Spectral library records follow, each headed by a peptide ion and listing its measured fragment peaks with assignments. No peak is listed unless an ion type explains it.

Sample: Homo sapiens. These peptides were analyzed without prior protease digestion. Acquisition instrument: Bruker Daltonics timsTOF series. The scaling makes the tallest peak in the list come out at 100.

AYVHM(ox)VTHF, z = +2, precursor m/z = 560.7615
207.113	5	a2
303.142	13	y2
443.708	5	y7²⁺
469.218	17	b8-H2O²⁺
471.232	18	b4
503.251	5	y4
554.268	6	b5-CH4SO
586.291	36	y5-CH4SO
618.271	6	b5
632.293	6	y5-H2O
650.290	29	y5
689.341	6	a6
717.339	22	b6
723.349	54	y6-CH4SO
754.388	6	b7-CH4SO
787.352	100	y6
800.369	20	b7-H2O
818.384	19	b7
822.431	25	y7-CH4SO
886.414	27	y7
891.436	9	b8-CH4SO
985.488	8	y8-CH4SO
1049.491	14	y8
Est. probability: 99%